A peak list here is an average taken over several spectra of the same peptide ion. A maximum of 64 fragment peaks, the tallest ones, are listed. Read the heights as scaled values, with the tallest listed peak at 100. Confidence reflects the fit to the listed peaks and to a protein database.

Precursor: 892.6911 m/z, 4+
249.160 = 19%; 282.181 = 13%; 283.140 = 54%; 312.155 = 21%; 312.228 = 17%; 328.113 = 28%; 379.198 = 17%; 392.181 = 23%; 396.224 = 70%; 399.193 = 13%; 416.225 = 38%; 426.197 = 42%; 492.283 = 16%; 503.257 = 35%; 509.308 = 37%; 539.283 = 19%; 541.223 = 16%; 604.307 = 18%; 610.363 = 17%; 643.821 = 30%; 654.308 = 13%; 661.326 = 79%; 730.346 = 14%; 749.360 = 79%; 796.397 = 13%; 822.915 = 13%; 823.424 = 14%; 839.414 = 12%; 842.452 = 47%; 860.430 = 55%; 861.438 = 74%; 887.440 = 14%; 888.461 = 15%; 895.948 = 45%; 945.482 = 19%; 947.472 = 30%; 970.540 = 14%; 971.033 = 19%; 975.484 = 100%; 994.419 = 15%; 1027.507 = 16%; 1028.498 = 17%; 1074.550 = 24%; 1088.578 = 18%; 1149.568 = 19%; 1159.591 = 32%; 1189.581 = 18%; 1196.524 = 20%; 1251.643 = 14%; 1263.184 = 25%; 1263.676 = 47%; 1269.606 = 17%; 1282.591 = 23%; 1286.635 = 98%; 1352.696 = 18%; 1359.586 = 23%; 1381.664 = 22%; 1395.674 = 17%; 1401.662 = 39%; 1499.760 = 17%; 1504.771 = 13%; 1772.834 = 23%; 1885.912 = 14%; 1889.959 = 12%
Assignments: 416.225 [y4]; 503.257 [y5]; 604.307 [y6]; 661.326 [y7]; 861.438 [y9]; 283.140 [b3]; 396.224 [b4]; 509.308 [b5]; 888.461 [b8]; 1159.591 [b10]; 1504.771 [b13]; 796.397 [b14++]; 860.430 [b16++]; 895.948 [b17++]; 1889.959 [b18]; 945.482 [b18++]; 730.346 [y8-H2O]; 1269.606 [y13-H2O]; 749.360 [y15-H2O++]; 379.198 [b4-NH3]; 492.283 [b5-NH3]; 822.915 [b15-H2O++]; 887.440 [b17-NH3++]; 1074.550 [b20-H2O++]; 282.181 [int PAL]; 312.155 [int PDV]; 328.113 [int DPD]; 392.181 [int YID]; 823.424 [b15-H2O++ M+1]
Candidates, best first: {"NPALITMFDRPTFSAGAVYIDPDVN[+0.9840]ISGTSPSGR": "strong"}
Mods: deamidation on N25; Calculated mass: 3566.7351 Da; Protein: Long-chain fatty acid transport protein (fadL, P10384); Species: Escherichia coli

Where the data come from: Sample species: Escherichia coli. Fragmentation mode: HCD.